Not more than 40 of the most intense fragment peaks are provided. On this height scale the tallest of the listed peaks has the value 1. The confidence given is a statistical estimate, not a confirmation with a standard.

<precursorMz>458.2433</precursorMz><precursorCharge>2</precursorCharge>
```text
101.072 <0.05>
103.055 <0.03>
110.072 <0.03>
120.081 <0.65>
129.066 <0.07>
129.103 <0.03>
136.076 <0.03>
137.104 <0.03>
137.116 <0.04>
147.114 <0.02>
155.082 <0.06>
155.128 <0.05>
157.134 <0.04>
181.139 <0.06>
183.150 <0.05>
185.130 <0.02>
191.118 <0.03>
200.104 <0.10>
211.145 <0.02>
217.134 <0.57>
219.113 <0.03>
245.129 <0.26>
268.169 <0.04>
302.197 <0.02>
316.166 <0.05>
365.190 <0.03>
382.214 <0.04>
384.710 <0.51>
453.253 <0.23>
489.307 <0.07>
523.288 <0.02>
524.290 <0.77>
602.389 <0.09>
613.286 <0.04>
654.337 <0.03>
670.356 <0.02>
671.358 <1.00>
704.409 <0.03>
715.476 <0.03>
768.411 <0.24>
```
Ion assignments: imm F at 120.08 | y1 at 181.14 | int FA-CO at 191.12 | a2 at 217.13 | int FA at 219.11 | b2 at 245.13 | y2 at 268.17 | int PFA at 316.17 | y3-NH3 at 365.19 | y3 at 382.21 | y7(2+) at 384.71 | y4 at 453.25 | y5 at 524.29 | y6-NH3 at 654.34 | y6 at 671.36 | y7 at 768.41
Match: FPFAANSR[+6.0201]
Chance of being right: 99%
Modifications: a heavy SILAC label on R8 | Chemical formula: C36[13C]6H60N12O11 | Calculated monoisotopic mass: 914.4706 Da | Share of listed intensity explained: 82% | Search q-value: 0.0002 | Protein: Dihydrolipoyl dehydrogenase, mitochondrial (DLD, P09622) | Protein positions: 421-428 | Organism: Homo sapiens | Measured neutral mass: 914.472 Da | Stretches of unproven order: none

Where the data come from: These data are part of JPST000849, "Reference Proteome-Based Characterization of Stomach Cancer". Taxonomy: Homo sapiens. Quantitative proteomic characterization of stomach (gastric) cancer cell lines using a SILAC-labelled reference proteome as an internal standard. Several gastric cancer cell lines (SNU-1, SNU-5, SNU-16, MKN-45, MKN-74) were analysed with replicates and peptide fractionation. Experimental condition: strain: SNU-16; material: cells; health: stomach cancer; fraction: fraction 6. Protease used: trypsin. Spectra were acquired by HCD fragmentation; the instrument was Q Exactive.